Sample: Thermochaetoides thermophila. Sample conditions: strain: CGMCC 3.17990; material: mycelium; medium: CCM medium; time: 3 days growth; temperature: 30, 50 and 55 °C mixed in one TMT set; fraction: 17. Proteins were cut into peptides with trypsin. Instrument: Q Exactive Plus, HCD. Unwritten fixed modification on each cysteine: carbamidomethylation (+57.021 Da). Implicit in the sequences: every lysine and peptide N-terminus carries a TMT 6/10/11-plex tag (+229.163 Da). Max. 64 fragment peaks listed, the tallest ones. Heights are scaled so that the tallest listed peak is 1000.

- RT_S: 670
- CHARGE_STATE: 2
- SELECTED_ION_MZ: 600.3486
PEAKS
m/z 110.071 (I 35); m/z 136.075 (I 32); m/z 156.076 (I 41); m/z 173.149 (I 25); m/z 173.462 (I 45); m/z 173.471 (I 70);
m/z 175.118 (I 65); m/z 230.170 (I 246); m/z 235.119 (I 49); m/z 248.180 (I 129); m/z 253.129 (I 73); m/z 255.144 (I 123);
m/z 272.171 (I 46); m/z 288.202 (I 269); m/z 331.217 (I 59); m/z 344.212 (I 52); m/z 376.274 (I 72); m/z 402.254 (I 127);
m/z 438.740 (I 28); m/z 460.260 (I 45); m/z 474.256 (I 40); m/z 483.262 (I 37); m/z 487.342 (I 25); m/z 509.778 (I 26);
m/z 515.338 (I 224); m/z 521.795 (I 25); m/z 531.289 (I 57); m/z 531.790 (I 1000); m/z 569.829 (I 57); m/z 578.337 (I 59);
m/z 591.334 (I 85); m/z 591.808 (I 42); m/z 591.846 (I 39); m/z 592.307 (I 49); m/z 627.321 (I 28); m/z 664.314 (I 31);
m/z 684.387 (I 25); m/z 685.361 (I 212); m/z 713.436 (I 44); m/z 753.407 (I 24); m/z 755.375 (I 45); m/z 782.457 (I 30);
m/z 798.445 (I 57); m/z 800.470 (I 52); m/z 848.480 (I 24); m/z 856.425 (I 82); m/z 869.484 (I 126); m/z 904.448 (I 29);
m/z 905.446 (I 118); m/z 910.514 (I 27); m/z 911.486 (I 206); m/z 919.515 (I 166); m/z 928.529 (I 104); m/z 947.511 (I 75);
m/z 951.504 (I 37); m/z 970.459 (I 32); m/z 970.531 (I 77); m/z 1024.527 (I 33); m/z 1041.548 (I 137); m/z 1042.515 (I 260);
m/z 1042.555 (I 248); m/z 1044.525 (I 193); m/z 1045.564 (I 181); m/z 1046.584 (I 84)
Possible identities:
1) TALPTSQPR: 99%
Modifications: only the fixed ones; Precursor error: -3.9 ppm; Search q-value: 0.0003; Protein: Uncharacterized protein (CTHT_0032220, G0S4Z6); Location: 459-467; Taxon: Chaetomium thermophilum; Precursor neutral mass: 1198.683 Da; Residues whose order the peaks leave open: P4-T5
Ion assignments: 175.118 y1, 272.171 y2, 685.361 y6, 798.445 y7, 869.484 y8, 331.217 b1, 402.254 b2, 515.338 b3, 713.436 b5, 800.470 b6, 928.529 b7, 255.144 y2-NH3, 782.457 b6-H2O, 910.514 b7-H2O, 487.342 a3, 230.170 whole tag